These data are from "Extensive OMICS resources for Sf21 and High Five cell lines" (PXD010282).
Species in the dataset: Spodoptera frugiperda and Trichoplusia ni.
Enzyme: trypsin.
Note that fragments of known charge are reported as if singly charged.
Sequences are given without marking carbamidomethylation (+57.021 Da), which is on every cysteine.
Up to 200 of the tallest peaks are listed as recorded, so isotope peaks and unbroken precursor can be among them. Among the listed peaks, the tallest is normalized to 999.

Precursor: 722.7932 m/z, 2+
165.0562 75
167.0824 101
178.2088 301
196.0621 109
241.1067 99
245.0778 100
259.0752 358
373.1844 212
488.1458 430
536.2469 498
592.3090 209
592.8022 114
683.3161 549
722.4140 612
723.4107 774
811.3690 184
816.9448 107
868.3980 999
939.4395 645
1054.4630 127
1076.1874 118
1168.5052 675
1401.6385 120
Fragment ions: 259.0752 [b2-H2O+]; 373.1844 [y3+]; 488.1458 [b4-H2O+]; 536.2469 [y4+]; 683.3161 [y5+]; 811.3690 [y6+]; 868.3980 [y7+]; 939.4395 [y8+]; 1054.4630 [y9+]; 1168.5052 [y10+]
First choice: EM[+15.9949]NDAGQFYTN[-17.0265]R (prob. 0.70)